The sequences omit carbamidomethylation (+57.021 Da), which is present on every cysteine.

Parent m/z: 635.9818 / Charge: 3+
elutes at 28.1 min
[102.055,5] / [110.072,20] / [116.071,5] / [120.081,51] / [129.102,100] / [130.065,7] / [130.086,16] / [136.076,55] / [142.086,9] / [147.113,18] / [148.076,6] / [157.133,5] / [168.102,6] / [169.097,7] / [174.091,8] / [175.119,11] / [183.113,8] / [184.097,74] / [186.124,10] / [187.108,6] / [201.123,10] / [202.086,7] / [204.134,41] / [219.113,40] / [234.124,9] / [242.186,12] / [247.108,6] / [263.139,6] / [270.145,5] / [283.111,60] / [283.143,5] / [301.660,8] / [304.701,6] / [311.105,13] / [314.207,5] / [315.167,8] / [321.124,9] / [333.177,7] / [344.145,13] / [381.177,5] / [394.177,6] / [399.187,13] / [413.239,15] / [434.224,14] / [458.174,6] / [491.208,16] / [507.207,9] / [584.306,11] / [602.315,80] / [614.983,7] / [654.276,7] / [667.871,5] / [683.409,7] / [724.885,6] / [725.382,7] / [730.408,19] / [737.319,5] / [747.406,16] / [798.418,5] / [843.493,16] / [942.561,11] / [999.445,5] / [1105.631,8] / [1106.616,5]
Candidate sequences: {"M[+15.9949]YFDK[+100.0160]YVLKPATEGK": 0.99}
Mods: oxidation on M1 and succinylation on K5 | Calculated monoisotopic mass: 1904.9230 Da | Error: +0.3 ppm | Bond coverage: 11 of 14 | Source protein: ATPase family AAA domain-containing protein 3A (Atad3a, Q925I1) | Position in protein: 486-500 | Protein's organism: Mus musculus | Order not shown by the fragments: M1-Y2, D4-K5, P10-A11
Fragment matches:
m/z 102.055: Imm-E
m/z 120.081: Imm-F
m/z 129.102: y1-H2O
m/z 130.086: y1-NH3
m/z 136.076: Imm-Y
m/z 147.113: y1
m/z 169.097: internal PA
m/z 186.124: y2-H2O
m/z 187.108: y2-NH3
m/z 204.134: y2
m/z 242.186: internal LK
m/z 247.108: b2-CH4SO
m/z 263.139: internal YV
m/z 270.145: internal PAT
m/z 283.111: a2
m/z 301.660: y6++
m/z 311.105: b2
m/z 315.167: y3-H2O
m/z 333.177: y3
m/z 344.145: internal DK[+100.0160]
m/z 394.177: b3-CH4SO
m/z 399.187: internal PATE
m/z 434.224: y4
m/z 458.174: b3
m/z 507.207: internal DK[+100.0160]Y
m/z 584.306: y6-H2O
m/z 602.315: y6
m/z 654.276: internal YFDK[+100.0160]
m/z 724.885: y12++
m/z 725.382: y12++ 13C
m/z 730.408: y7
m/z 737.319: b5-CH4SO
m/z 798.418: y13++
m/z 843.493: y8
m/z 942.561: y9
m/z 999.445: b7-CH4SO
m/z 1105.631: y10

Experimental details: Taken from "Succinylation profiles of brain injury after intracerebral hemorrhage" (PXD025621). Origin (species): Mus musculus. The study asks how lysine succinylation of brain proteins changes after intracerebral hemorrhage in mice. Hemorrhage was induced by collagenase injection into the left striatum, with saline-injected sham controls. Brain tissue was taken 3 days later for label-free quantitative succinylproteomics, with three biological replicates per group. Brain tissue lysed in urea buffer with nicotinamide and trichostatin A, trypsin-digested, succinyllysine peptides enriched with antibody beads, C18 ZipTip desalting; EASY-nLC 1200 reverse-phase gradient, Q Exactive HF(-X) data-dependent HCD, label-free quantification. Conditions of this sample: strain: C57BL/6; material: brain tissue; treatment: sham (saline injection); time: 3 days after surgery; extract: succinyllysine-enriched peptides. Proteins were proteolysed with trypsin. Precursors were fragmented using HCD; instrument: Q Exactive HF.